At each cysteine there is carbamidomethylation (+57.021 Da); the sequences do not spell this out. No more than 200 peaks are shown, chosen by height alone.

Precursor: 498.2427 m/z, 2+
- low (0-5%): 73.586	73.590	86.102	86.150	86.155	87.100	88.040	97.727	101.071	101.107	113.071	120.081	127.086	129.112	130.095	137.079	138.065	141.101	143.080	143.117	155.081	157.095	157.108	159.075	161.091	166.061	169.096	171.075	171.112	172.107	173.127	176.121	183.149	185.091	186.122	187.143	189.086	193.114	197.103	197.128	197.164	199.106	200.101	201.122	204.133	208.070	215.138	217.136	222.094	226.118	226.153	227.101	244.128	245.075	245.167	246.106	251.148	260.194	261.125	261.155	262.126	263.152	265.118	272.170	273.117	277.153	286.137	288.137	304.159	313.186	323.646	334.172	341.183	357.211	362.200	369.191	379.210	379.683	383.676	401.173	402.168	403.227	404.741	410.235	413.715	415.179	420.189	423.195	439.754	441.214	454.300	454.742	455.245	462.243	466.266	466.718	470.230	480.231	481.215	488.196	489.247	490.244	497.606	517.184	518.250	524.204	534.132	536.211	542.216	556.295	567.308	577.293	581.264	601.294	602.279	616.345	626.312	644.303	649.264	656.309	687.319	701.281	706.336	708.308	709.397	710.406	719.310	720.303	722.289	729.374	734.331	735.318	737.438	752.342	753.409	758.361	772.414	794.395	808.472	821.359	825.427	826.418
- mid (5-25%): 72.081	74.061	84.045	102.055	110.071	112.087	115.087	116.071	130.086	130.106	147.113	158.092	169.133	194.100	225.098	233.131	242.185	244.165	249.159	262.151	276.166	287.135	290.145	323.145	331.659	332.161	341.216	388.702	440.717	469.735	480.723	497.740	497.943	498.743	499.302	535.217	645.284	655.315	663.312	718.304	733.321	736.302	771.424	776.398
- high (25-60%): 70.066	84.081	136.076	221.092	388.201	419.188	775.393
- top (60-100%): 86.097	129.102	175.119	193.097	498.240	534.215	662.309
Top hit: GYLKDEDR - confident, 99%
PTMs: none
Precursor error: -1.1 ppm
Backbone bonds with an ion: 7 of 7
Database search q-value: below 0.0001
From protein: Long-chain-fatty-acid--CoA ligase 6 (Acsl6, Q91WC3)
Protein positions: 518-525
Taxon: Mus musculus
Explained peaks:
175.12: y1
290.15: y2
419.19: y3
534.22: y4
662.31: y5
331.66: y5++
775.39: y6
388.20: y6++
469.74: y7++
221.09: b2
334.17: b3
577.29: b5
706.34: b6
821.36: b7
157.11: y1-H2O
158.09: y1-NH3
273.12: y2-NH3
401.17: y3-H2O
517.18: y4-NH3
644.30: y5-H2O
645.28: y5-NH3
323.15: y5-NH3++
758.36: y6-NH3
379.68: y6-NH3++
193.10: a2
498.24: p++
242.19: LK internal
244.13: KD internal
245.08: DE internal
249.16: YL-CO internal
277.15: YL internal
357.21: LKD internal
488.20: KDED internal
84.05: imm. E-H2O
84.08: imm. K-NH3
86.10: imm. L/I
88.04: imm. D
101.11: imm. K
102.06: imm. E
112.09: imm. R-NH3
129.11: imm. R
136.08: imm. Y
137.08: imm. Y isotope
176.12: y1 isotope
194.10: a2 isotope
222.09: b2 isotope
323.65: y5-NH3++ isotope
332.16: y5++ isotope
388.70: y6++ isotope
420.19: y3 isotope
498.74: p++ isotope
535.22: y4 isotope
663.31: y5 isotope
776.40: y6 isotope

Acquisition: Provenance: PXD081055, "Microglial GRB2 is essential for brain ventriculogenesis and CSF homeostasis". The biological material was derived from Mus musculus. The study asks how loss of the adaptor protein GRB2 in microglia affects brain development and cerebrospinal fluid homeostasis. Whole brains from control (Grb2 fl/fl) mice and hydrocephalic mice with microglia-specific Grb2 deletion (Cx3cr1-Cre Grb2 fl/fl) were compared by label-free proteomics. Recorded for this sample: material: whole brain; genotype: wild type (Grb2 fl/fl control). Digestion was done with trypsin. Peptides were fragmented with HCD and the spectra were recorded on Q Exactive Plus.